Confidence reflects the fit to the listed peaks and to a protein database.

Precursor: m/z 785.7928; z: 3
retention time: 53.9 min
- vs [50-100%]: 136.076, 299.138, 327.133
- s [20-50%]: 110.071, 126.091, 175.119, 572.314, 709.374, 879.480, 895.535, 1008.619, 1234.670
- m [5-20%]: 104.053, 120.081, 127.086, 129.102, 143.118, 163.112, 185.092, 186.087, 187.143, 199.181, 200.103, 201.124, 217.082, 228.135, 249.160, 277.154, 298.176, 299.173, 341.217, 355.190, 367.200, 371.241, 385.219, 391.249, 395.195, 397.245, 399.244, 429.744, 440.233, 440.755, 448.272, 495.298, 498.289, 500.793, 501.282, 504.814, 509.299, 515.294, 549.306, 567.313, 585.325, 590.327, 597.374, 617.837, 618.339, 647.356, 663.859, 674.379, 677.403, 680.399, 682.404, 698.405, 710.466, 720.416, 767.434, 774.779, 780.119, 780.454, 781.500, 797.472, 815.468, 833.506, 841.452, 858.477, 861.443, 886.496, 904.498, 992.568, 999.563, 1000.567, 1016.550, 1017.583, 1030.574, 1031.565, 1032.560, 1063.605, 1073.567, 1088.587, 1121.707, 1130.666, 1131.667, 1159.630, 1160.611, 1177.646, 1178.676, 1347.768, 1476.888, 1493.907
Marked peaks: 110.07 -> Imm-H, 126.09 -> Imm-K(ac)-NH3, 127.09 -> b2-NH3 2+, 143.12 -> Imm-K(ac), 175.12 -> y1, 299.17 -> internal LAN, 341.22 -> internal NLI, 355.19 -> y7 2+, 371.24 -> y3, 385.22 -> b3, 391.25 -> b7 2+, 448.27 -> b8 2+, 504.81 -> b9 2+, 515.29 -> y5, 572.31 -> y6, 597.37 -> b5, 617.84 -> y12 2+, 618.34 -> y12 2+ isotope, 674.38 -> y13 2+, 682.40 -> b13 2+, 709.37 -> y7, 710.47 -> b6, 780.12 -> precursor-NH3 3+, 780.45 -> precursor-NH3 3+ isotope, 781.50 -> b7, 879.48 -> y8, 895.54 -> b8, 992.57 -> y9, 1008.62 -> b9, 1063.61 -> y10, 1121.71 -> b10, 1159.63 -> y11-H2O, 1160.61 -> y11-NH3, 1177.65 -> y11, 1234.67 -> y12, 1347.77 -> y13, 1476.89 -> b14
Call: RLDVILANLIGNALK[Acetyl]HGGSPVR [confident, 99%]
Modifications: acetylation on K15 | Formula: C104H179N33O29 | Monoisotopic mass: 2354.3546 Da | Precursor mass error: +0.8 ppm | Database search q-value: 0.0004 | Protein match: Signal transduction histidine-protein kinase AfsQ2 (afsQ2, Q04943) | Protein positions: 405-426 | Species: Streptomyces coelicolor | Precursor neutral mass: 2354.357 Da | Residues whose order the peaks leave open: R1-D3, V4-I5, G18-S19, P20-V21

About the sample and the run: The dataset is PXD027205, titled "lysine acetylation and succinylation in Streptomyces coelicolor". Sample origin: Streptomyces coelicolor. Experimental condition: strain: M145; material: mycelium cells; medium: TSB with 50 mM glucose; time: log phase, 2 days. The peptides result from digestion with trypsin. The mass spectrometer used was Q Exactive HF-X, with HCD as the fragmentation method.